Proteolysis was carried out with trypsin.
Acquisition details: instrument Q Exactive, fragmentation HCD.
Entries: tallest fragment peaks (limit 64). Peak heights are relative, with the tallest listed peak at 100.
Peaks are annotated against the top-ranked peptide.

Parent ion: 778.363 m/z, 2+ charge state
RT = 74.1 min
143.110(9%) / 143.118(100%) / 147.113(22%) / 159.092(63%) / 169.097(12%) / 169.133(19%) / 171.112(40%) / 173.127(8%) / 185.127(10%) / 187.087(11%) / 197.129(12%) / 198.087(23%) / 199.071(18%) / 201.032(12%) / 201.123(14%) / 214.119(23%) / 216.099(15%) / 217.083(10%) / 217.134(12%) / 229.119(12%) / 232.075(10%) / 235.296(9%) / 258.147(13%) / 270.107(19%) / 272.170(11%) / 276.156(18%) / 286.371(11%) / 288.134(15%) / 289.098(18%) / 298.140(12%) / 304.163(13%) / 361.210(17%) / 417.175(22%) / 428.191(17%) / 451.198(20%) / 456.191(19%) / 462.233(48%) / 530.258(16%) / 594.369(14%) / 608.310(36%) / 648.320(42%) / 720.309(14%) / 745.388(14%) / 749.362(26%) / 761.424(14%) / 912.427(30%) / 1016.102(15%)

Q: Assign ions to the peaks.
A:
mz,ion
143.118,a2
159.092,imm(W)
462.233,y3
648.320,y4
171.112,b2
912.427,y6
749.362,y5
147.113,y1
451.198,WYT internal
276.156,y2
199.071,ES-H2O internal
288.134,TW internal
201.123,VE-CO internal
258.147,y2-H2O
229.119,VE internal
217.083,ES internal

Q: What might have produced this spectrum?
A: {"AVESAWYTWWEK": "very strong"}

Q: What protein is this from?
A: Valine--tRNA ligase, mitochondrial (MMYC01_200826, A0A175WFP5), residues 94 to 105.

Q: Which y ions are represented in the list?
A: y1, y2, y3, y4, y5 and y6.